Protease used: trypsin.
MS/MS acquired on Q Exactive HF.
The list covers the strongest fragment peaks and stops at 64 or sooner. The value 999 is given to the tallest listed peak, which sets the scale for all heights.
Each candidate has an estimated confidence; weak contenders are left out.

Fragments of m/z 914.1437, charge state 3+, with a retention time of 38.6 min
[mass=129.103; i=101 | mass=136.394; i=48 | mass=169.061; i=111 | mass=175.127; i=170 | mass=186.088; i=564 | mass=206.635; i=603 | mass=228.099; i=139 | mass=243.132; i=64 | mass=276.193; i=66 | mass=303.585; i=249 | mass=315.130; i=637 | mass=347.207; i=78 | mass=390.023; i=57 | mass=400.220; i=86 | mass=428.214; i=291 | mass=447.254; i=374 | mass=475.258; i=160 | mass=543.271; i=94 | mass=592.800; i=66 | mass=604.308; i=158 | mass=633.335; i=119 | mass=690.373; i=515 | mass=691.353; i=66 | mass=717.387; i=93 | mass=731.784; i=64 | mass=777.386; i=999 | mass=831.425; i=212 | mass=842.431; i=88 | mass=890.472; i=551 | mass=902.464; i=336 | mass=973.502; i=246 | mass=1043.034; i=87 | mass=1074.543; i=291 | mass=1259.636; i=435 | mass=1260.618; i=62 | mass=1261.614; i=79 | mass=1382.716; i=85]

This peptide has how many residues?
The peptide is 26 residues long.

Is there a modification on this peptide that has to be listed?
No, none to report.

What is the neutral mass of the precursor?
2739.409 Da. Working: subtract the proton mass 1.00728 from the m/z, then multiply by 3.

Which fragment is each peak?
ion	m/z
y3 +ATR	347.207
y4 +Q	475.258
y5 +E	604.308
y6 +I	717.387
y7 +N	831.425
y8 +A	902.464
y9 +A	973.502
y10 +T	1074.543
y12 +GQ	1259.636
b2 +GQ	186.088
b3 +E	315.130
b4 +I	428.214
b13	1382.716
y11-H2O++	592.800
b2-NH3	169.061
a4	400.220
internal EI	243.132

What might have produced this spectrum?
GQEIIVEGIDKEAVGQTAANIEQATR
Conf.: confident
Lower-ranked matches: none found

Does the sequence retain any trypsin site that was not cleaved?
n = 1; after K11.

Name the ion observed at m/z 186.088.
Assignment for m/z 186.088: b2, i.e. the first 2 residues (GQ), charge 1+.